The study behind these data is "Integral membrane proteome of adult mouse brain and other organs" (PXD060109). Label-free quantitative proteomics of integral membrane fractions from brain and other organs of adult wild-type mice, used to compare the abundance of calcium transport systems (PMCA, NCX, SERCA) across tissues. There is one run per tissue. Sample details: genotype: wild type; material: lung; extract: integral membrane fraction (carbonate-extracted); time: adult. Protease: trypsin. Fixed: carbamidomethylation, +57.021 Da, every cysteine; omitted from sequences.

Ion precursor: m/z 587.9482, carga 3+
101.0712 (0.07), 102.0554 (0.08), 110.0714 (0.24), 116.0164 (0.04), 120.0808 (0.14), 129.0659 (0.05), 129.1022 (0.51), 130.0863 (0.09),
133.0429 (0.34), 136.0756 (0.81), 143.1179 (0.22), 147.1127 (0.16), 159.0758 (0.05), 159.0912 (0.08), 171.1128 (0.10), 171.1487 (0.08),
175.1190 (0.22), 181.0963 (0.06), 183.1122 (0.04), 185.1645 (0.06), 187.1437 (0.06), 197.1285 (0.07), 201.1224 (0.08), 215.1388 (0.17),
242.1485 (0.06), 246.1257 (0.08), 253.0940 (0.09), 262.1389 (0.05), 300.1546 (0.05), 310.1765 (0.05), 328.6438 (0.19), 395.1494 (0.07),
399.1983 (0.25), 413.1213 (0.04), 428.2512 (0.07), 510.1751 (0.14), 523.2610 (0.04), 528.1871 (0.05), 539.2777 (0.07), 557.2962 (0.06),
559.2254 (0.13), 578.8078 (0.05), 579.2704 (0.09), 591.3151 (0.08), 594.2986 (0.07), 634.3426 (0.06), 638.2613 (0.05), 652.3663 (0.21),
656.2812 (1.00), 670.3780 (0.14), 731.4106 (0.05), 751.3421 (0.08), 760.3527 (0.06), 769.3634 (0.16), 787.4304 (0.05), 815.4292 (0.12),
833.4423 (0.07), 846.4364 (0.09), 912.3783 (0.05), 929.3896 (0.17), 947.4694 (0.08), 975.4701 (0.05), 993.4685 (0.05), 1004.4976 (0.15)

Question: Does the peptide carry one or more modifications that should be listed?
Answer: No.

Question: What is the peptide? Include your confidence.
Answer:
#1 ELKGELYCLPCHDK (confidence 0.99)

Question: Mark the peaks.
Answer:
* 102.0554 = a1+
* 110.0714 = imm(H)
* 129.1022 = y1-H2O+
* 130.0863 = y1-NH3+
* 133.0429 = imm(C(cam))
* 136.0756 = imm(Y)
* 147.1127 = y1+
* 215.1388 = a2+
* 253.0940 = internal-HD
* 262.1389 = y2+
* 300.1546 = internal-GEL
* 328.6438 = y5++
* 395.1494 = internal-PCH
* 399.1983 = y3+
* 413.1213 = internal-CHD
* 428.2512 = b4+
* 510.1751 = internal-PCHD
* 539.2777 = b5-H2O+
* 557.2962 = b5+
* 559.2254 = y4+
* 652.3663 = b6-H2O+
* 656.2812 = y5+
* 670.3780 = b6+
* 760.3527 = y12++
* 769.3634 = y6+
* 815.4292 = b7-H2O+
* 833.4423 = b7+
* 929.3896 = y7+
* 993.4685 = b8+

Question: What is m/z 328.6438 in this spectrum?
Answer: m/z 328.6438 is due to y5++, that is, the last 5 residues (PCHDK), charge 2+.

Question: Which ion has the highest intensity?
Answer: The peak at m/z 656.2812 is the ion y5+, which here means the last 5 residues (PCHDK), charge 1+.

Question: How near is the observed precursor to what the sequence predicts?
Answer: The calculated m/z equals 587.9481; accordingly, the error equals +0.1 ppm.